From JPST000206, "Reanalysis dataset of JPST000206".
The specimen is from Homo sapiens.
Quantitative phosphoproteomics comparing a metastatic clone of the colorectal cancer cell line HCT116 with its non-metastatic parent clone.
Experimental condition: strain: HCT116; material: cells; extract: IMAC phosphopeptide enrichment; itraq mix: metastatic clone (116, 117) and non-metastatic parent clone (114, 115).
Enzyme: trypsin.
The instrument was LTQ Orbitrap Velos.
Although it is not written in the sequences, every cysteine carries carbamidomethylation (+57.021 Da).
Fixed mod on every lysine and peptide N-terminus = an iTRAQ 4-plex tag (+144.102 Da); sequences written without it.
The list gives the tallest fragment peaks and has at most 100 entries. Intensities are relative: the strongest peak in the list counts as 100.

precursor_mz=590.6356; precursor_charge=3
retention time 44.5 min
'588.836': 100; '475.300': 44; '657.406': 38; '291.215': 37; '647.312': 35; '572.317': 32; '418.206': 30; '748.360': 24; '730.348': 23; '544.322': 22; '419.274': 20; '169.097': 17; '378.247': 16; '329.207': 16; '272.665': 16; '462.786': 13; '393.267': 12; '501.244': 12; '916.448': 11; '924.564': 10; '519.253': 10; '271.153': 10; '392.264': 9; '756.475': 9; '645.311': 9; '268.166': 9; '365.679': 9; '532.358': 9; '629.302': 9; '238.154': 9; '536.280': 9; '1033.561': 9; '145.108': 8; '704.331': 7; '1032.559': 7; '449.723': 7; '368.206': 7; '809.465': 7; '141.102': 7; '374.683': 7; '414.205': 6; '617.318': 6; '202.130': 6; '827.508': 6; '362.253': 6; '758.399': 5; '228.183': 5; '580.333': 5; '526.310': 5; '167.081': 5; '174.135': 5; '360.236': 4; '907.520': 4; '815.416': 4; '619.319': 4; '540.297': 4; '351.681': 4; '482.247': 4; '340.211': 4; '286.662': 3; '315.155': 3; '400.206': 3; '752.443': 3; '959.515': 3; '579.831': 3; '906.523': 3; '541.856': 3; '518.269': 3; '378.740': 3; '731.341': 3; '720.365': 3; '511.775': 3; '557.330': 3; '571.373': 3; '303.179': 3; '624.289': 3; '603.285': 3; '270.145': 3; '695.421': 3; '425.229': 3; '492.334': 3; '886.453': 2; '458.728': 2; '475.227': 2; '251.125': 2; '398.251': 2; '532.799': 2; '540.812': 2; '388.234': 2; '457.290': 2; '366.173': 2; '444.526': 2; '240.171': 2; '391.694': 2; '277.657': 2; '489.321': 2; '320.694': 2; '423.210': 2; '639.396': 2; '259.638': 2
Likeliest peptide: GTDTQTPAVLS[Phospho]PSK
How sure: 0.99
PTMs: phosphorylation on S11 | Chemical formula: C67[13C]6H125N18[15N]2O28P | Monoisotopic mass: 1768.8852 Da | Explained intensity: 54% | Cleavages seen: 10 of 13 | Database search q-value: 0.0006 | From protein: 28S rRNA (cytosine(4447)-C(5))-methyltransferase (NOP2, P46087) | Protein positions: 722-735 | Species: Homo sapiens | Neutral mass: 1768.885 Da
Marked peaks: 475.300 y(3), 657.406 y(5)-H3PO4, 291.215 y(1), 647.312 b(5), 418.206 b(3), 748.360 b(6), 730.348 b(6)-H2O, 544.322 y(4)-H3PO4, 169.097 int. PA, 378.247 y(2), 329.207 y(5)-H3PO4 2+, 272.665 y(4)-H3PO4 2+, 462.786 y(8)-H3PO4 2+, 501.244 b(4)-H2O, 916.448 b(8), 924.564 y(8)-H3PO4, 519.253 b(4), 756.475 y(6)-H3PO4, 268.166 int. PAV, 629.302 b(5)-H2O, 238.154 y(3) 2+, 145.108 cleaved tag, 141.102 int. PA-CO, 617.318 y(10)-H2O 2+, 202.130 b(1), 827.508 y(7)-H3PO4, 174.135 a(1), 360.236 y(2)-H2O, 619.319 a(5), 378.740 y(6)-H3PO4 2+, 731.341 b(6)-NH3, 720.365 a(6), 511.775 y(8) 2+, 303.179 b(2), 624.289 y(4)-H2O, 270.145 int. TPA, 457.290 y(3)-H2O